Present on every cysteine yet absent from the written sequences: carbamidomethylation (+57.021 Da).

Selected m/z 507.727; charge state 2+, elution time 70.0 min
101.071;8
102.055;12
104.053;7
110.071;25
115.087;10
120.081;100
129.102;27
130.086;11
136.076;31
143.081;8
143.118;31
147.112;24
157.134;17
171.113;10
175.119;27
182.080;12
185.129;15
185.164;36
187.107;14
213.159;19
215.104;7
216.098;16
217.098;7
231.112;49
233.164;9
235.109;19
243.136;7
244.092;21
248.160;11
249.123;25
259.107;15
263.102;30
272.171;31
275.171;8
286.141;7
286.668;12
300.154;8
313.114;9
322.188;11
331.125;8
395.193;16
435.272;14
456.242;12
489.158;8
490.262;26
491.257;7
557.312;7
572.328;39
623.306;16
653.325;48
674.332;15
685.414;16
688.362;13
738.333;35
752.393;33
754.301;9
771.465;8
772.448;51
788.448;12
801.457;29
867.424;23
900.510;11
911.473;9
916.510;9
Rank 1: EFDDLM[+15.9949]TK
Certainty: 99%
Chemical formula: C43H67N9O17S; Intensity explained: 27%; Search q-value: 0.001; Precursor neutral mass: 1013.439 Da
Annotation: {"102.055": "a1", "104.053": "imm(M)", "120.081": "imm(F)", "129.102": "y1-H2O", "130.086": "y1-NH3", "147.112": "y1", "248.160": "y2", "249.123": "a2", "259.107": "b2-H2O", "395.193": "y3", "489.158": "b4-H2O", "491.257": "y4-NH3", "623.306": "y5", "674.332": "y6-CH4SO", "738.333": "y6"}
Probable second peptide in the scan: FDVYEVSR, 2+, precursor 507.75. Ions: y1 175.119, b2 263.102, y4 490.262, y5 653.325, y6 752.393, y7 867.424

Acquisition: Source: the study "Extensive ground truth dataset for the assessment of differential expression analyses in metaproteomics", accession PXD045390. The protease used was trypsin. MS/MS on Orbitrap Exploris 480, fragmentation by HCD.